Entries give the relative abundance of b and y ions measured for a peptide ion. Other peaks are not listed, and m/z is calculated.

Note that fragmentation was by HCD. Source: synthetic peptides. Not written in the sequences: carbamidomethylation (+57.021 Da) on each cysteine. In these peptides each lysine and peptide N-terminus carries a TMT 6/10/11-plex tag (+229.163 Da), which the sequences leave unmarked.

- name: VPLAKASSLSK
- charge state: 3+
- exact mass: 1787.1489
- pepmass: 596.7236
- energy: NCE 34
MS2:
Mz 329.239 | i 779 | assignment b1
Mz 376.276 | i 50 | assignment y1
Mz 463.308 | i 60 | assignment y2
Mz 484.339 | i 60 | assignment b5^2
Mz 519.857 | i 50 | assignment b6^2
Mz 539.375 | i 20 | assignment b3
Mz 563.373 | i 60 | assignment b7^2
Mz 576.392 | i 40 | assignment y3
Mz 589.879 | i 60 | assignment y7^2
Mz 606.889 | i 50 | assignment b8^2
Mz 610.413 | i 10 | assignment b4
Mz 625.398 | i 70 | assignment y8^2
Mz 663.424 | i 70 | assignment y4
Mz 681.940 | i 20 | assignment y9^2
Mz 706.948 | i 10 | assignment b10^2
Mz 730.466 | i 999 | assignment y10^2
Mz 750.456 | i 50 | assignment y5
Mz 821.493 | i 40 | assignment y6
END

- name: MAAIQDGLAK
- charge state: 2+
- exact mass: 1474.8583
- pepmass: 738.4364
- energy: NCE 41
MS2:
Mz 361.211 | i 709 | assignment b1
Mz 376.276 | i 420 | assignment y1
Mz 432.248 | i 849 | assignment b2
Mz 447.313 | i 350 | assignment y2
Mz 503.285 | i 999 | assignment b3
Mz 560.397 | i 70 | assignment y3
Mz 616.369 | i 300 | assignment b4
Mz 617.418 | i 440 | assignment y4
Mz 732.445 | i 140 | assignment y5
Mz 744.428 | i 110 | assignment b5
Mz 859.455 | i 260 | assignment b6
Mz 860.504 | i 140 | assignment y6
Mz 916.476 | i 170 | assignment b7
Mz 973.588 | i 60 | assignment y7
Mz 1029.560 | i 80 | assignment b8
Mz 1044.625 | i 40 | assignment y8
Mz 1100.597 | i 30 | assignment b9
Mz 1115.662 | i 40 | assignment y9
END

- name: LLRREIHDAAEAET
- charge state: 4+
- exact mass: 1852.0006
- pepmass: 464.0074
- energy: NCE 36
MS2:
Mz 120.066 | i 420 | assignment y1
Mz 306.723 | i 20 | assignment b3^2
Mz 383.247 | i 50 | assignment b7^3
Mz 384.774 | i 50 | assignment b4^2
Mz 421.589 | i 999 | assignment b8^3
Mz 445.268 | i 430 | assignment b9^3
Mz 449.295 | i 40 | assignment b5^2
Mz 468.947 | i 450 | assignment b10^3
Mz 505.837 | i 20 | assignment b6^2
Mz 511.961 | i 689 | assignment b11^3
Mz 535.641 | i 280 | assignment b12^3
Mz 574.367 | i 40 | assignment b7^2
Mz 578.655 | i 30 | assignment b13^3
Mz 631.880 | i 320 | assignment b8^2
Mz 667.399 | i 120 | assignment b9^2
Mz 702.917 | i 170 | assignment b10^2
Mz 767.439 | i 360 | assignment b11^2
Mz 802.957 | i 60 | assignment b12^2
END